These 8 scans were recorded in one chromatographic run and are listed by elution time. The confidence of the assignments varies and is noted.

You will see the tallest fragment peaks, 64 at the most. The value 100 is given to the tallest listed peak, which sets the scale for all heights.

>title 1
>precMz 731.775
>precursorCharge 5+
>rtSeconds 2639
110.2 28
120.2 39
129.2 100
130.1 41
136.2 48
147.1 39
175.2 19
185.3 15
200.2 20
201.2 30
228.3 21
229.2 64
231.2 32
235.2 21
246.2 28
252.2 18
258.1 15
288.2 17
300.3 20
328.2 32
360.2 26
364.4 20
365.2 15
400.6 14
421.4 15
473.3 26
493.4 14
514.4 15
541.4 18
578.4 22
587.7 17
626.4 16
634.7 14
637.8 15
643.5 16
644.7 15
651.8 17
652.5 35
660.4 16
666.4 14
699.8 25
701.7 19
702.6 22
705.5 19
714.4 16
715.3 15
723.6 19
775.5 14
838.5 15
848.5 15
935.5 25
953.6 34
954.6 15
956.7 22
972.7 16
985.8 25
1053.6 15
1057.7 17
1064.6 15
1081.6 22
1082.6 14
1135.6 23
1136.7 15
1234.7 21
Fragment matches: 147.1 -> y1+ +K, 246.2 -> y2+ +V, 652.5 -> y6+, 838.5 -> y8+ +SV, 953.6 -> y9+ +D, 1081.6 -> y10+ +K, 541.4 -> y10++, 956.7 -> y19++, 1053.6 -> y21++ +HG, 493.4 -> b4+, 364.4 -> b6++ +PH, 421.4 -> b7++ +N, 578.4 -> b10++ +SLN, 701.7 -> b12++ +FV, 972.7 -> b18++, 129.2 -> y1-H2O+, 229.2 -> y2-NH3+, 328.2 -> y3-NH3+, 1064.6 -> y10-NH3+, 1057.7 -> b20-H2O++, 120.2 -> F immonium, 136.2 -> Y immonium, 954.6 -> y9+ isotope, 1082.6 -> y10+ isotope
Rank 1: KHNLPHNSLNFVFHGGSGSTAQEIKDSVSYGVVK with an M+1 precursor
Match confidence: moderate
Next best: nothing close

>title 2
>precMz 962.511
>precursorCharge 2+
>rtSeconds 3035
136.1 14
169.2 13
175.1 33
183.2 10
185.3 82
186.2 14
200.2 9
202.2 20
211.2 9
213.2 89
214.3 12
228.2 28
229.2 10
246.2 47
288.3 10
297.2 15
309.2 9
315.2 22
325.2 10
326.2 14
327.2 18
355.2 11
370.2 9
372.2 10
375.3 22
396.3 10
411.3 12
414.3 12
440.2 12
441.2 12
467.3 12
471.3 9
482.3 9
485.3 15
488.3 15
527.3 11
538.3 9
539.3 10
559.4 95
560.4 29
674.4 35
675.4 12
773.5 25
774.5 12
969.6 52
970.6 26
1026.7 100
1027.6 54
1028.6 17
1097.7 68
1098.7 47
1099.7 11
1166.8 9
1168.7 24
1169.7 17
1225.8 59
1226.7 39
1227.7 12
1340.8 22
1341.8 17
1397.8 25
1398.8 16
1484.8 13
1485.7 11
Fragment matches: 175.1 -> y1+ +R, 246.2 -> y2+ +A, 375.3 -> y3+ +E, 488.3 -> y4+ +I, 559.4 -> y5+ +A, 674.4 -> y6+ +D, 773.5 -> y7+ +V, 969.6 -> y9+ +PV, 1026.7 -> y10+ +G, 1097.7 -> y11+ +A, 1168.7 -> y12+ +A, 1225.8 -> y13+ +G, 1340.8 -> y14+ +N[+0.9840], 1397.8 -> y15+ +G, 1484.8 -> y16+ +S, 213.2 -> b2+ +LV, 326.2 -> b3+ +I, 440.2 -> b4+ +N, 527.3 -> b5+ +S, 228.2 -> y2-H2O+, 471.3 -> y4-NH3+, 185.3 -> a2+, 560.4 -> y5+ isotope, 675.4 -> y6+ isotope, 774.5 -> y7+ isotope, 970.6 -> y9+ isotope, 1027.6 -> y10+ isotope, 1098.7 -> y11+ isotope, 1169.7 -> y12+ isotope, 1226.7 -> y13+ isotope, 1341.8 -> y14+ isotope, 1398.8 -> y15+ isotope, 1485.7 -> y16+ isotope
Rank 1: LVINSGN[+0.9840]GAAGPVVDAIEAR
Match confidence: strong
Next best: nothing close

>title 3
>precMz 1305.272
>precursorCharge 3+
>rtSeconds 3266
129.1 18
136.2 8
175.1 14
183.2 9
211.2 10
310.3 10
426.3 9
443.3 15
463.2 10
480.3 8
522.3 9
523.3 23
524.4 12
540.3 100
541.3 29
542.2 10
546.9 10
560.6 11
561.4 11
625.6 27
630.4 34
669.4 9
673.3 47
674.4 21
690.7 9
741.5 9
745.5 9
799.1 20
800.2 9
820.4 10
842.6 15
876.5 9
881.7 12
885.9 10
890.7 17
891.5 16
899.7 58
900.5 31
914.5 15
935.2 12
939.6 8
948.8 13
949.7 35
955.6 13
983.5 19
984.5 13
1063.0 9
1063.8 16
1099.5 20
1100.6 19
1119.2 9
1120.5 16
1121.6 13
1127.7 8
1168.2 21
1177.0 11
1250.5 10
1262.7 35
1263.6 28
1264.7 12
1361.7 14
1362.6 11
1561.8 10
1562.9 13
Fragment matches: 175.1 -> y1+ +R, 443.3 -> y4+ +PGN, 540.3 -> y5+ +P, 669.4 -> y6+ +E, 914.5 -> y8+ +MN, 1099.5 -> y10+ +GQ, 1262.7 -> y11+ +Y, 1361.7 -> y12+ +V, 1561.8 -> y14+ +SL, 673.3 -> b6+, 820.4 -> b7+ +F, 983.5 -> b8+ +Y, 1120.5 -> b9+ +H, 625.6 -> b10++ +E, 741.5 -> b12++ +MT, 799.1 -> b13++ +D, 842.6 -> b14++ +S, 899.7 -> b15++ +N, 1063.0 -> b18++ +VID, 523.3 -> y5-NH3+, 426.3 -> b4-H2O+ or y4-NH3+, 136.2 -> Y immonium, 674.4 -> b6+ isotope, 984.5 -> b8+ isotope, 1121.6 -> b9+ isotope, 1263.6 -> y11+ isotope
Rank 1: TREGNDFYHEMTDSNVIDKVSLVYGQMNEPPGNR with an M+1 precursor
Match confidence: moderate
Next best: TREGNDFYHEMTDSN[+0.9840]VIDKVSLVYGQMNEPPGNR, very weak

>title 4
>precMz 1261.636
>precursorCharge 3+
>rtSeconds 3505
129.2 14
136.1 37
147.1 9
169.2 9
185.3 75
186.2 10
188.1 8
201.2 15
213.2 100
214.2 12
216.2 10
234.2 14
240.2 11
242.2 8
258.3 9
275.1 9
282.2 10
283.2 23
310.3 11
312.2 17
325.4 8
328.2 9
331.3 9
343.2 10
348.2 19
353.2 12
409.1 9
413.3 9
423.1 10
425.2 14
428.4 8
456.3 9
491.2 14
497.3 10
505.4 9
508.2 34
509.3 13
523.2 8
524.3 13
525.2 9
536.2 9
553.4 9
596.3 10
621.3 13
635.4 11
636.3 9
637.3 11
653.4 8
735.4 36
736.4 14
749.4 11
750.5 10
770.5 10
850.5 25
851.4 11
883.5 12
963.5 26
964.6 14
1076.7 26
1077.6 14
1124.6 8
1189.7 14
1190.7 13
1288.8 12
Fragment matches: 147.1 -> y1+ +K, 234.2 -> y2+ +S, 348.2 -> y3+ +N, 508.2 -> y4+ +C[+57.0215], 621.3 -> y5+ +L, 735.4 -> y6+ +N, 850.5 -> y7+ +D, 963.5 -> y8+ +L, 1076.7 -> y9+ +I, 1189.7 -> y10+ +I, 1288.8 -> y11+ +V, 213.2 -> b2+ +VL, 312.2 -> b3+ +V, 413.3 -> b4+ +T, 216.2 -> y2-H2O+, 491.2 -> y4-NH3+, 653.4 -> b8-H2O+, 185.3 -> a2+, 136.1 -> Y immonium, 509.3 -> y4+ isotope, 736.4 -> y6+ isotope, 851.4 -> y7+ isotope, 964.6 -> y8+ isotope, 1077.6 -> y9+ isotope
Rank 1: VLVTGGSGYIGSHTC[+57.0215]VQLLQN[+0.9840]GHDVIILDNLC[+57.0215]NSK
Match confidence: moderate
Next best: VLVTGGSGYIGSHTC[+57.0215]VQLLQNGHDVIILDNLC[+57.0215]NSK with an M+1 precursor, very weak; VLVTGGSGYIGSHTC[+57.0215]VQ[+0.9840]LLQNGHDVIILDNLC[+57.0215]NSK, very weak; VLVTGGSGYIGSHTC[+57.0215]VQLLQ[+0.9840]NGHDVIILDNLC[+57.0215]NSK, very weak

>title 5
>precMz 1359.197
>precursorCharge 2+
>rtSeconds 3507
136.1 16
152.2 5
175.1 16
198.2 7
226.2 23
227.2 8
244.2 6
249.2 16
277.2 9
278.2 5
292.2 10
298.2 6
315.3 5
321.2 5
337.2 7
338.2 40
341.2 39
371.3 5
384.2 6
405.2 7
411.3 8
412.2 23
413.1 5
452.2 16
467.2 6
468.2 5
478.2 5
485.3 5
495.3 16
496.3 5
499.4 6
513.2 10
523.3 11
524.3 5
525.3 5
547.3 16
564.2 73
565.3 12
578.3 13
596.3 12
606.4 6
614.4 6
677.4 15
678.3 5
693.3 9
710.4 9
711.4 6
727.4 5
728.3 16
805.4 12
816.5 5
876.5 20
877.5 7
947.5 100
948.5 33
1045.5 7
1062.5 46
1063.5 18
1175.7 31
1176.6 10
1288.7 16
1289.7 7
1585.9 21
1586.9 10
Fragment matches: 175.1 -> y1+ +R, 338.2 -> y2+ +Y, 467.2 -> y3+ +E, 564.2 -> y4+ +P, 677.4 -> y5+ +I, 805.4 -> y6+ +Q, 876.5 -> y7+ +A, 947.5 -> y8+ +A, 1062.5 -> y9+ +N[+0.9840], 1175.7 -> y10+ +L, 1288.7 -> y11+ +I, 1585.9 -> y14+ +PSL, 277.2 -> b2+ +LY, 405.2 -> b3+ +Q, 816.5 -> b7+, 321.2 -> y2-NH3+, 547.3 -> y4-NH3+, 1045.5 -> y9-NH3+, 485.3 -> b4-NH3+, 727.4 -> b6-H2O+, 728.3 -> b6-NH3+, 249.2 -> a2+, 136.1 -> Y immonium, 565.3 -> y4+ isotope, 678.3 -> y5+ isotope, 877.5 -> y7+ isotope, 948.5 -> y8+ isotope, 1063.5 -> y9+ isotope, 1176.6 -> y10+ isotope, 1289.7 -> y11+ isotope, 1586.9 -> y14+ isotope
Rank 1: LYQPQDATTNPSLILN[+0.9840]AAQIPEYR
Match confidence: strong
Next best: nothing close

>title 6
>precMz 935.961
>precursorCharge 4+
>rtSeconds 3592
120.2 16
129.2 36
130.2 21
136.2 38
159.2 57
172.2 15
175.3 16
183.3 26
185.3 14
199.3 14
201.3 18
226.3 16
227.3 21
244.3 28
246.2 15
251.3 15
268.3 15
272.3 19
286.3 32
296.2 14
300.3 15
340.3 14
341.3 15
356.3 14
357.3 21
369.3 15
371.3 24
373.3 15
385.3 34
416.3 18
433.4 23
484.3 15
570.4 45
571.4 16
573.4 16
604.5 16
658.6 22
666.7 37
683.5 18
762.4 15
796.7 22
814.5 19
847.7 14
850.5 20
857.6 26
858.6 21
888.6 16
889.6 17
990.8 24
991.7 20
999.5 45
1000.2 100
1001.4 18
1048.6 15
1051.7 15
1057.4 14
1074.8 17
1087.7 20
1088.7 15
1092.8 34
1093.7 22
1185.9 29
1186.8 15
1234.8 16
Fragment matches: 433.4 -> y4+, 570.4 -> y5+ +H, 683.5 -> y6+ +I, 796.7 -> y7+ +L, 1087.7 -> y9+ +YQ, 1234.8 -> y10+ +F, 814.5 -> y14++, 999.5 -> y18++, 666.7 -> y18+++, 1092.8 -> y20++ +GE, 1185.9 -> y21++ +W, 172.2 -> b2+ +NG, 286.3 -> b3+ +N, 385.3 -> b4+ +V, 484.3 -> b5+ +V, 762.4 -> b7+ +DY, 1048.6 -> b10+ +QTG, 1000.2 -> b19++, 129.2 -> y1-H2O+, 416.3 -> y4-NH3+, 268.3 -> b3-H2O+, 357.3 -> a4+, 120.2 -> F immonium, 136.2 -> Y immonium, 159.2 -> W immonium, 571.4 -> y5+ isotope, 1088.7 -> y9+ isotope
Rank 1: NGNVVDYQTGPIIWGEPGTN[+0.9840]GQHAFYQLIHQGTK
Match confidence: strong
Next best: nothing close

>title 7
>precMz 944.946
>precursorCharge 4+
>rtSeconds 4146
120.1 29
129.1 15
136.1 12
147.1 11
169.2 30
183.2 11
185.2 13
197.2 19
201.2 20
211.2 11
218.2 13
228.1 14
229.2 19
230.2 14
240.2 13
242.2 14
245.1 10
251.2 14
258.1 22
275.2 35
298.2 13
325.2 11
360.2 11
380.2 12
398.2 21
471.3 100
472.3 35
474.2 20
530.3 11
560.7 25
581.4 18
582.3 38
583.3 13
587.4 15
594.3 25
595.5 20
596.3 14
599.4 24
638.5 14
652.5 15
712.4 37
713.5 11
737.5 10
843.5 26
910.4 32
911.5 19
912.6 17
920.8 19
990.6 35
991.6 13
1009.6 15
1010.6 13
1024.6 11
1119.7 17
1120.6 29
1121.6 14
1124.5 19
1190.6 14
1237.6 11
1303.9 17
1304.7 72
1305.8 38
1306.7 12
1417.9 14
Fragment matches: 147.1 -> y1+ +K, 218.2 -> y2+ +A, 275.2 -> y3+ +G, 471.3 -> y5+ +PV, 599.4 -> y6+ +Q, 712.4 -> y7+ +I, 843.5 -> y8+ +M, 990.6 -> y9+ +F, 1119.7 -> y10+ +E, 251.2 -> b2+ +YS, 398.2 -> b3+ +M[+15.9949], 594.3 -> b5+ +PV, 129.1 -> y1-H2O+, 201.2 -> y2-NH3+, 581.4 -> y6-H2O+, 380.2 -> b3-H2O+, 120.1 -> F immonium, 136.1 -> Y immonium, 472.3 -> y5+ isotope, 713.5 -> y7+ isotope, 991.6 -> y9+ isotope
Rank 1: YSM[+15.9949]PVPMMNIINGGEHADNNVDIQEFMIQPVGAK with an M+1 precursor
Match confidence: weak
Next best: YSM[+15.9949]PVPMMNIIN[+0.9840]GGEHADNNVDIQEFMIQPVGAK, very weak

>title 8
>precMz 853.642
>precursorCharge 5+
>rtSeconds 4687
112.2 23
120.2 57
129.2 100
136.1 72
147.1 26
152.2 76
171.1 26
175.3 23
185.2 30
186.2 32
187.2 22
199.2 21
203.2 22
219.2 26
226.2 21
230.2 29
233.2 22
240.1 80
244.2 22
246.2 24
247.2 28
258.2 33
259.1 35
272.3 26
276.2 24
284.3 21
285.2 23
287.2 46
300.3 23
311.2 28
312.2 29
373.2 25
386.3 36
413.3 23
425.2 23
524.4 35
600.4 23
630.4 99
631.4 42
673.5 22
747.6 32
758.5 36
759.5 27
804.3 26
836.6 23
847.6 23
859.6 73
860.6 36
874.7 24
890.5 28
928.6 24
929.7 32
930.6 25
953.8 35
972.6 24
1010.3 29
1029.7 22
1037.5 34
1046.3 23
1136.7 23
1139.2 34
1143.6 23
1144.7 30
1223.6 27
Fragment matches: 175.3 -> y1+ +R, 272.3 -> y2+ +P, 386.3 -> y3+ +N, 630.4 -> y5+ +PF, 758.5 -> y6+ +K, 859.6 -> y7+ +T, 972.6 -> y8+ +I, 747.6 -> y13++, 804.3 -> y14++ +I, 953.8 -> y17++ +GLE, 258.2 -> b2+ +EQ, 240.1 -> b2-H2O+, 311.2 -> b3-H2O+, 312.2 -> b3-NH3+, 425.2 -> b4-H2O+, 230.2 -> a2+, 120.2 -> F immonium, 136.1 -> Y immonium, 631.4 -> y5+ isotope, 860.6 -> y7+ isotope
Rank 1: EQANVALMFLTGRDNEVDKILGLEIGADDYITKPFNPR with an M+1 precursor
Match confidence: moderate
Next best: EQANVALMFLTGRDN[+0.9840]EVDKILGLEIGADDYITKPFNPR, very weak

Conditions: Sample species: Escherichia coli. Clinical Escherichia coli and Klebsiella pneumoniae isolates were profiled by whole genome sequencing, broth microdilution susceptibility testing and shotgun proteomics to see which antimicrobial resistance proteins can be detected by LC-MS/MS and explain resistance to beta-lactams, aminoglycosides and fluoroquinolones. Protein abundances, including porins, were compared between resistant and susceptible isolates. Recorded for this sample: material: cell pellet; medium: Mueller-Hinton II broth; time: overnight culture. Digested with trypsin. MS2 spectra: HCD, acquired on Orbitrap Fusion Lumos. Fragment m/z values are accurate only to about 0.5.